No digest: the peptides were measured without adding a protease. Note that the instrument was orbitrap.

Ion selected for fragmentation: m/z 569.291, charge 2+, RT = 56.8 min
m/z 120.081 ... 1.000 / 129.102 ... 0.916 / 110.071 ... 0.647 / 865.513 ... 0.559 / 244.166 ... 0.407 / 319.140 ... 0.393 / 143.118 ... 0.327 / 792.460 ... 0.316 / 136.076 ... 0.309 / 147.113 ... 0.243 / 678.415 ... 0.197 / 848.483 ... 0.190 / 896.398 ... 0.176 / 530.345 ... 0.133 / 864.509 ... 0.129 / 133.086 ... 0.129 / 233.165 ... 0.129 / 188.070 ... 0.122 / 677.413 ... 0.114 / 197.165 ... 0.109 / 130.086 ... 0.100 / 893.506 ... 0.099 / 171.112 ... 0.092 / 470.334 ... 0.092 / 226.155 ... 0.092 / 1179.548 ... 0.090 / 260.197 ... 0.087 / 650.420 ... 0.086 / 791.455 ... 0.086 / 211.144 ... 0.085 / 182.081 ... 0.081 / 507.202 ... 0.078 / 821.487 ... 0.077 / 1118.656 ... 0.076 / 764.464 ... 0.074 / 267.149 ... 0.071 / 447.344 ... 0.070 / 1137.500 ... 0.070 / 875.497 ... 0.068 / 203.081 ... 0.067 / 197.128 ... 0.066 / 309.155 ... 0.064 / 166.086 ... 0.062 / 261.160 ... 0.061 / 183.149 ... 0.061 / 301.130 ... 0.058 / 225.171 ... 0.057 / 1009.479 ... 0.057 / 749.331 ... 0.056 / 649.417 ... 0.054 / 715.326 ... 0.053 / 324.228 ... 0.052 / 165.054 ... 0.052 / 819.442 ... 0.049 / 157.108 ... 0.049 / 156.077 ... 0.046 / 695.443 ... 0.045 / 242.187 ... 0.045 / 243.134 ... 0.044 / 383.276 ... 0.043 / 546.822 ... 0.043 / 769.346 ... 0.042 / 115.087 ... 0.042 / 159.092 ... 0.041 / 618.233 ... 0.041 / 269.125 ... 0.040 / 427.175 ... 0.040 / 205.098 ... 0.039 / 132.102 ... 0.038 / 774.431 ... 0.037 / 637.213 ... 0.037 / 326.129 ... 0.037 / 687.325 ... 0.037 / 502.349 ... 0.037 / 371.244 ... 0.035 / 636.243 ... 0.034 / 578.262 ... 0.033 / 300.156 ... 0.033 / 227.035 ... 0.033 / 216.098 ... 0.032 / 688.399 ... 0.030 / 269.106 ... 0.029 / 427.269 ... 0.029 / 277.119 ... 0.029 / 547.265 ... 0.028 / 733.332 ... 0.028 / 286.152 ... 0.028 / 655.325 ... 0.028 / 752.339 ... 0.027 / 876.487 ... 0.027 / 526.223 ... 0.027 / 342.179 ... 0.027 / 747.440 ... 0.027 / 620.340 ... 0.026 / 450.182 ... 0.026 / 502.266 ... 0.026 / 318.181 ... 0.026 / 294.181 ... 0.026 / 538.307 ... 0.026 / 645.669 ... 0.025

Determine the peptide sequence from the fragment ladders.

The neutral mass is 1136.567 Da for the 2+ precursor at m/z 569.291.

The y ions, taken from the C-terminus, build up from water plus a proton (19.018):
y1 182.081: +163.063 = Y
y2 319.140: +137.059 = H
y3 450.182: +131.042 = M
y4 507.202: +57.020 = G
y5 636.243: +129.041 = E
y6 749.331: +113.088 = L/I
y7 896.398: +147.067 = F
y8 1009.479: +113.081 = L/I
Last y -> MH+ (whole peptide): 128.10 = K

b ladder as read from the N-terminus, with a proton (1.007) as the base:
b2 242.187: +241.180 = a mass that would fit K + L/I
b 688.399: +446.212 = residues left unassigned
b 819.442: +131.043 = M
Delta (MH+ - H2O - last b): 300.12 = a mass that would fit H + Y, or N + W

The spectrum is assigned to KLFLEGMHY, calculated mass 1136.569 Da. The mass differences alone cannot distinguish L from I.

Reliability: 99%
Annotated peaks:
m/z 120.08: Imm-F
m/z 110.07: Imm-H
m/z 319.14: y2
m/z 136.08: Imm-Y
m/z 896.40: y7
m/z 182.08: y1
m/z 507.20: y4
m/z 301.13: y2-H2O
m/z 1009.48: y8
m/z 749.33: y6
m/z 819.44: b7
m/z 242.19: b2
m/z 618.23: y5-H2O
m/z 326.13: int(GMH)
m/z 371.24: b3-H2O
m/z 636.24: y5
m/z 300.16: int(LEG)
m/z 688.40: b6
m/z 450.18: y3